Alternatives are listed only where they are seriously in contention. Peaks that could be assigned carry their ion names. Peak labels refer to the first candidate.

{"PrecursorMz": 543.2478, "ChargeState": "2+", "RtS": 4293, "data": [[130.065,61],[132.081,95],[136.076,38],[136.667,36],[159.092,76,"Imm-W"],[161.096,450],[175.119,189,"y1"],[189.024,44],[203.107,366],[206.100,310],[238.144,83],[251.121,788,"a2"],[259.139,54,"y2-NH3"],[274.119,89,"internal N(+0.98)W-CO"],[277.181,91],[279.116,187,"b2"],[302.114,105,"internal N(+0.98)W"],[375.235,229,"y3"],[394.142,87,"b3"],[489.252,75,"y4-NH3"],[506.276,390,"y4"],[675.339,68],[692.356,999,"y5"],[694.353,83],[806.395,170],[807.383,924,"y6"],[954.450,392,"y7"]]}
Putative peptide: MFN(+0.98)WMVTR
Match confidence: 99%
Matched intensity: 71%
Bonds covered: 6 of 7
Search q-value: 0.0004

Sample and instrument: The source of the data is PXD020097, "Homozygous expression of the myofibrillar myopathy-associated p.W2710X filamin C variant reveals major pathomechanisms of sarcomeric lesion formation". Sample source (organism): Mus musculus. Laser microdissection of type I and II soleus fiber sarcoplasm; formic acid lysis, reduction/alkylation, tryptic digestion; ~200 ng peptides on UltiMate 3000 nano LC coupled to Q Exactive, label-free DDA; Mascot search, spectral counting. The sample was digested using trypsin. Recorded on Q Exactive.